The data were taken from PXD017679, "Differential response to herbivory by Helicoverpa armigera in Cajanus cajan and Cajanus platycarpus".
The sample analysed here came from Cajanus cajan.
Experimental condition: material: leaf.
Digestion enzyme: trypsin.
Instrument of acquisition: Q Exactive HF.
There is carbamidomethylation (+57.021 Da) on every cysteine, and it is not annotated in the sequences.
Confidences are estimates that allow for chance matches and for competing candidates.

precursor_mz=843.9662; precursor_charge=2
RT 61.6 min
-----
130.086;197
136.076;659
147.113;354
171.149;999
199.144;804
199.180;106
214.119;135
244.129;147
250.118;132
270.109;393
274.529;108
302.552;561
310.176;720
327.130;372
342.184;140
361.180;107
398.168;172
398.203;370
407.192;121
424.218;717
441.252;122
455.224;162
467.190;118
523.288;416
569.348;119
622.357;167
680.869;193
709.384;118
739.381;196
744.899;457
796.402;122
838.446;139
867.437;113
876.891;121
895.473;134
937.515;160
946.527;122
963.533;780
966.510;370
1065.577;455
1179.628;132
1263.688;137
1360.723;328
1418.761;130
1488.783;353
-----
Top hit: VVAGPGDKPMIVVNYK 0.99
PTMs: none | Chemical formula: C77H127N19O21S | Theoretical neutral mass: 1685.9175 Da | Intensity explained: 73% | Bond coverage: 9 of 15 | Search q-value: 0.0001 | Taxon: Cajanus cajan
Fragment annotation: 130.086 (y1-NH3); 136.076 (Imm-Y); 147.113 (y1); 171.149 (a2); 199.144 (b2); 214.119 (int(VN)); 244.129 (int(DK)); 270.109 (int(PGD)); 310.176 (y2); 327.130 (int(GPGD)); 342.184 (int(PMI)); 398.203 (int(PGDK)); 407.192 (y3-NH3); 424.218 (y3); 441.252 (int(PMIV)); 523.288 (y4); 622.357 (y5); 680.869 (y12^2+); 709.384 (y13^2+); 744.899 (y14^2+); 963.533 (y8); 1065.577 (b11); 1360.723 (y12); 1488.783 (y14)